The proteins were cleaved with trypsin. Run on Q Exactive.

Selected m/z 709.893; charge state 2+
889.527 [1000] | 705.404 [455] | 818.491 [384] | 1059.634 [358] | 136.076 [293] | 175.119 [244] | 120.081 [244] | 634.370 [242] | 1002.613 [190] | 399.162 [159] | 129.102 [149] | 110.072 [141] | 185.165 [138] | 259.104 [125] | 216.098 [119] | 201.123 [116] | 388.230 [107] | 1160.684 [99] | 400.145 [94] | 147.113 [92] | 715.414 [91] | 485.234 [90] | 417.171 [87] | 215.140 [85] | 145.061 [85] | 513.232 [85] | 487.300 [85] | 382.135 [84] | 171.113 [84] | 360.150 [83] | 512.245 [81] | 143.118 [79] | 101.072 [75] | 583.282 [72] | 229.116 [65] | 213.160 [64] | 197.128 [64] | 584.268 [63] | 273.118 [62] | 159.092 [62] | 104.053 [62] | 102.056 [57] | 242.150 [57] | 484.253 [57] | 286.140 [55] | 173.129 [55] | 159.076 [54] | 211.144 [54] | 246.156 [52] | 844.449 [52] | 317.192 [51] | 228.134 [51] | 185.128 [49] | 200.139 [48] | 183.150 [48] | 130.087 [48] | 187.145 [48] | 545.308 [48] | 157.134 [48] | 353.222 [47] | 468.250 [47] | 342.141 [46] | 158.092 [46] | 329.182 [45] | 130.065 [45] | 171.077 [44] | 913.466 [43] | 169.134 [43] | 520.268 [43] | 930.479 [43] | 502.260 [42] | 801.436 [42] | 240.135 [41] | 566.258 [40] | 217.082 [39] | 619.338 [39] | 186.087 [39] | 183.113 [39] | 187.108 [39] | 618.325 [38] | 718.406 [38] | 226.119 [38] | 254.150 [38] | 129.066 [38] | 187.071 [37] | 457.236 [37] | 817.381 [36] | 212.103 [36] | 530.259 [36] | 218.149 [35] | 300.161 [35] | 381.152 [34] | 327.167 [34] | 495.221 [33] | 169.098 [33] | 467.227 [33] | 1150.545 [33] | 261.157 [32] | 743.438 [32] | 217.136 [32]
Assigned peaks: 175.12: y1 +R | 246.16: y2 +A | 317.19: y3 +A | 388.23: y4 +A | 487.30: y5 +V | 634.37: y6 +F | 705.40: y7 +A | 818.49: y8 +L | 889.53: y9 +A | 1002.61: y10 +I | 1059.63: y11 +G | 1160.68: y12 +T | 145.06: b2 +SG | 259.10: b3 +N | 360.15: b4 +T | 417.17: b5 +G | 530.26: b6 +I | 158.09: y1-NH3 | 342.14: b4-H2O | 399.16: b5-H2O | 400.15: b5-NH3 | 512.25: b6-H2O | 513.23: b6-NH3 | 583.28: b7-H2O | 584.27: b7-NH3 | 502.26: a6 | 143.12: internal GI-CO | 157.13: internal IA-CO | 159.08: internal TG | 171.11: internal GI | 185.13: internal IA | 216.10: internal NT | 242.15: internal GIA | 273.12: internal GNT | 120.08: Imm-F
Proposed sequence: SGNTGIALAFVAAAR
Chance of being right: 0.99
Molecular formula: C62H103N19O19
Observed mass: 1417.771 Da
Stretches of unproven order: S1-G2